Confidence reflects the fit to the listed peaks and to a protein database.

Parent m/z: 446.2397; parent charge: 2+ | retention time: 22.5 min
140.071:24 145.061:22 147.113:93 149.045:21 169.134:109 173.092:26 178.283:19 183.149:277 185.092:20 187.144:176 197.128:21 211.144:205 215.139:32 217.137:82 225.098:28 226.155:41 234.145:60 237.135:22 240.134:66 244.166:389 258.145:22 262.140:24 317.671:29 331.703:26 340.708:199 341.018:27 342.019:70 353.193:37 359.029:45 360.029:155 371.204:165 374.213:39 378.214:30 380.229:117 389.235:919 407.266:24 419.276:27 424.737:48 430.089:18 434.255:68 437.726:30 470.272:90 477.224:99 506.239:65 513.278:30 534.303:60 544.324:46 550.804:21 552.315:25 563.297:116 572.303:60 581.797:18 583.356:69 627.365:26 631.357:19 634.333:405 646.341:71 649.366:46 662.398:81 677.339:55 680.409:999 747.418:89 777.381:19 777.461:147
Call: [Carbamyl]-TIAEMRK (confidence 0.90)
Modified residues: carbamylation on the N-terminus | Formula: C36H66N12O12S | Mass error: +0.5 ppm | Measured neutral mass: 890.465 Da | Residues whose order the peaks leave open: M5-R6
Matched peaks:
b1 145.06
y1 147.11
b2-18 240.13
b2 258.15
y5^2+ 317.67
y6^2+ 374.21
y3 434.26
prec-17^2+ 437.73
y4 563.30
y5 634.33
y6 747.42

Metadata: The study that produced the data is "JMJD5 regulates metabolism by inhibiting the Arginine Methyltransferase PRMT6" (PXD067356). The study covers Homo sapiens and Mus musculus. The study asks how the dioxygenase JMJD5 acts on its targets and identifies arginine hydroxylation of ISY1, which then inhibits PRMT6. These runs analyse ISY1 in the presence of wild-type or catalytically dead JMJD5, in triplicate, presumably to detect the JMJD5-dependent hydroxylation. Sample conditions: genotype: JMJD5 catalytically dead mutant. Cleavage enzyme: trypsin. The spectra come from Orbitrap Fusion Lumos, and fragmentation was by HCD.